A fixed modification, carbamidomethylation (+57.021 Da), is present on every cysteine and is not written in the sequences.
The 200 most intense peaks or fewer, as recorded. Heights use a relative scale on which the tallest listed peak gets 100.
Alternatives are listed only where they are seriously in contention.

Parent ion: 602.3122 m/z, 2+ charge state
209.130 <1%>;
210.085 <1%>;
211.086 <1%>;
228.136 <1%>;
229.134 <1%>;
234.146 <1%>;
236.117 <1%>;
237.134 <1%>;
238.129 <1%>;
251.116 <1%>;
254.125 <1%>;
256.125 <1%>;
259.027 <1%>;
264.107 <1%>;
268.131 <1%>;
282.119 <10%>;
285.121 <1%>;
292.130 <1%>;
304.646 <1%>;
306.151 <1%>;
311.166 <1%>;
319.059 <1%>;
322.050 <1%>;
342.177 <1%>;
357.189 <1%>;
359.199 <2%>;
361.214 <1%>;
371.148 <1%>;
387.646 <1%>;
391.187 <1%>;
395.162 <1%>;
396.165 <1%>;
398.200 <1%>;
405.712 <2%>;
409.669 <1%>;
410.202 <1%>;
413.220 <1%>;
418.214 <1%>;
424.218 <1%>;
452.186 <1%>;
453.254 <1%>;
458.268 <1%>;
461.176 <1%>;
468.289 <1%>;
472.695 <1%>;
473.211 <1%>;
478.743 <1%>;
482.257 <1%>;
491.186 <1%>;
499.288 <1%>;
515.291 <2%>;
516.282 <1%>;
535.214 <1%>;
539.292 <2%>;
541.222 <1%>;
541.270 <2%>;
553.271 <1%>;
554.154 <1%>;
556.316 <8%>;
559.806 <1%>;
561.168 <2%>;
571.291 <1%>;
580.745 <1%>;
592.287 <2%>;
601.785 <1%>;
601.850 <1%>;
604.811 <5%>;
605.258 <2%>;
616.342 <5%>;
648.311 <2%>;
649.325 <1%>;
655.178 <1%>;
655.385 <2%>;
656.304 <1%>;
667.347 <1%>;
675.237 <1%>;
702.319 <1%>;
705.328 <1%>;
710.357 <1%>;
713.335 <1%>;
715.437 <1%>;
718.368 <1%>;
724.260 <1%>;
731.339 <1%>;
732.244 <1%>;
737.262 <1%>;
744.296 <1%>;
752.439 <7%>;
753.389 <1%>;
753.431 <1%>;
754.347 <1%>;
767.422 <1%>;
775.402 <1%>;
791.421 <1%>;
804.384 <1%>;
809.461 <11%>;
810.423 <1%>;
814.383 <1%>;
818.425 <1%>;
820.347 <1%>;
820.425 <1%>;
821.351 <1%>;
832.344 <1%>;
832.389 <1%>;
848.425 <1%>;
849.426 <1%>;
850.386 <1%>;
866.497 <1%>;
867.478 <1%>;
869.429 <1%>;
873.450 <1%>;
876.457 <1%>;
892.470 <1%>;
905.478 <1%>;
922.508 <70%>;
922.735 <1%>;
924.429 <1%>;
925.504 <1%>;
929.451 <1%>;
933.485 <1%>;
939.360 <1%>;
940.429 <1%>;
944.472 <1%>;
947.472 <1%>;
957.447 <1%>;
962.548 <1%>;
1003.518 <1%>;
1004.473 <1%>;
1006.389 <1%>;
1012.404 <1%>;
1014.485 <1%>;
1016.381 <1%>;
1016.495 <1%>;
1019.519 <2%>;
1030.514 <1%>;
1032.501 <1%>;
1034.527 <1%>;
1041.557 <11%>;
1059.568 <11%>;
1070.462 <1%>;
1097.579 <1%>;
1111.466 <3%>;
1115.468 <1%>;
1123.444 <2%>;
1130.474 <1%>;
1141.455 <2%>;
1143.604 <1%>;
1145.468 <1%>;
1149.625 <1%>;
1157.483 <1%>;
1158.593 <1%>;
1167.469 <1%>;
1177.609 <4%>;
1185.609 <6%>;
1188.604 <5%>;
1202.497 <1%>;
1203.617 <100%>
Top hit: SGHP[Oxidation]GPVGPAGVR (good, 90%)
Mods: oxidation on P4
Elemental formula: C51H82N18O16
Monoisotopic mass: 1202.6156 Da
Precursor error: -4.8 ppm
Cleavages seen: 7 of 12
Protein's organism: Rattus norvegicus
Observed mass: 1202.610 Da
What each peak is:
228.136	AGV internal
254.125	a3
264.107	b3-H2O
282.119	b3
395.162	b4
424.218	P[Oxidation]GPVG internal
452.186	b5
539.292	y6-NH3
556.316	y6
648.311	b7
655.385	y7
705.328	b8
752.439	y8
809.461	y9
905.478	y10-NH3
922.508	y10
1059.568	y11
1203.617	precursor

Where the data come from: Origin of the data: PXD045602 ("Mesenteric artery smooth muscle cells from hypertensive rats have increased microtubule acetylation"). In terms of species, the sample is from Rattus norvegicus. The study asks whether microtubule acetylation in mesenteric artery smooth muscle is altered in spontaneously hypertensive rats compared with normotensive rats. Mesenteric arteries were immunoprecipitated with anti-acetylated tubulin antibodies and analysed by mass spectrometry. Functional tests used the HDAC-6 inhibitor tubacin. Conditions of this sample: material: mesenteric artery; extract: anti-acetylated tubulin immunoprecipitation, trypsin and Glu-C digest. Digestion enzyme: trypsin. Instrument | timsTOF Pro. The peak lists were processed by MaxQuant, which moves fragments of known charge to their 1+ m/z.